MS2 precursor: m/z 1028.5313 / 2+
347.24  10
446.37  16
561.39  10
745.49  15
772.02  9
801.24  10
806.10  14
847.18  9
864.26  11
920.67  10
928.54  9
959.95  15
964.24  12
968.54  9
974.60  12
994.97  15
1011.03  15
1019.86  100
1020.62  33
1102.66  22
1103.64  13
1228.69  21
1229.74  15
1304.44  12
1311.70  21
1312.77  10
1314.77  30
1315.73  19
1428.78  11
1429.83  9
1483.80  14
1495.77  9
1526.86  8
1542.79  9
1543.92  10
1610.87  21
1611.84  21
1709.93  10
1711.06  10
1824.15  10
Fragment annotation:
mz,ion
347.24,y3
446.37,y4
561.39,y5
745.49,y7
772.02,y14²⁺
806.10,b15²⁺
864.26,y16²⁺
920.67,y17²⁺
964.24,y18²⁺
974.60,y9
1019.86,prec-H2O²⁺
1102.66,y10
1103.64,y10 M+1
1311.70,b12
1312.77,b12 M+1
1314.77,y12
1315.73,y12 M+1
1428.78,y13
1429.83,y13 M+1
1495.77,b14
1542.79,y14
1543.92,y14 M+1
1610.87,b15
1611.84,b15 M+1
1709.93,b16
1711.06,b16 M+1
Call: ESIALNNPDKNDALDVLSK
Probability: 99%
Elemental formula: C87H146N24O33
Calculated mass: 2055.0484 Da
Precursor mass error: -0.2 ppm
Share of listed intensity explained: 70%
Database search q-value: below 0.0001
Observed mass: 2055.048 Da

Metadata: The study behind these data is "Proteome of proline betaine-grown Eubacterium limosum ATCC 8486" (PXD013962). The sample was obtained from Eubacterium limosum. Sample details: strain: ATCC 8486; material: cells; medium: defined medium with 50 mM proline betaine; treatment: growth substrate proline betaine. Protease: trypsin. Measurements were performed with Orbitrap Fusion as the instrument. MS2 resolution: low (0.5 m/z tolerance).